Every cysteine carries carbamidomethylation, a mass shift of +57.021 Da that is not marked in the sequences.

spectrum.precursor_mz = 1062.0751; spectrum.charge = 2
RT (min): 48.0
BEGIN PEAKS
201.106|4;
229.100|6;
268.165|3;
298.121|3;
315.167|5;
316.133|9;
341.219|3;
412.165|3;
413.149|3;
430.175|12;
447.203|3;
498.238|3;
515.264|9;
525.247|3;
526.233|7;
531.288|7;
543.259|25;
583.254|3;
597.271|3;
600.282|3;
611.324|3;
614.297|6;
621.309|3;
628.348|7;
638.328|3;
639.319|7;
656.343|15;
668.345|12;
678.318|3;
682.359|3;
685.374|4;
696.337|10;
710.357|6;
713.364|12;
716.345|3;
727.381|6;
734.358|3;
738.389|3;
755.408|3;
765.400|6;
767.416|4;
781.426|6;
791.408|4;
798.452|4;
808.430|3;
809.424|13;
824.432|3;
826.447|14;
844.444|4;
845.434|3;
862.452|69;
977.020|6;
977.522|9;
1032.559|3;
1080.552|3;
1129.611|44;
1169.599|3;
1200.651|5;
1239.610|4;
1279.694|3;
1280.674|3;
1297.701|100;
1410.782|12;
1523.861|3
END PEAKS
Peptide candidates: {"VAPMSNLLPAPGLPPHGQQAK": "99%"}
Calculated mass: 2122.1357 Da | Precursor error: -0.0 ppm | Explained intensity: 77% | Cleavages seen: 12 of 20 | From protein: AT-rich interactive domain-containing protein 3B (ARID3B, Q8IVW6) | Species: Homo sapiens | Precursor neutral mass: 2122.136 Da
Peak labels: int. PM-CO = 201.106, int. PM = 229.100, b(3) = 268.165, int. PMS-H2O = 298.121, int. SNL = 315.167, int. PMS = 316.133, int. NLL = 341.219, int. PMSN = 430.175, y(5) = 531.288, int. PMSNL = 543.259, b(6)-NH3 = 583.254, b(6) = 600.282, int. PMSNLL = 656.343, y(6) = 668.345, a(7) = 685.374, b(7)-NH3 = 696.337, b(7) = 713.364, y(7) = 765.400, a(8) = 798.452, b(8)-NH3 = 809.424, b(8) = 826.447, y(8)-NH3 = 845.434, y(8) = 862.452, y(19)^2 = 977.020, y(19)^2 iso1 = 977.522, y(10) = 1032.559, y(11) = 1129.611, y(12) = 1200.651, y(13)-NH3 = 1280.674, y(13) = 1297.701, y(14) = 1410.782, y(15) = 1523.861

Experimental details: The sample was taken from Homo sapiens. Digestion protease: trypsin. Fragmentation used: HCD.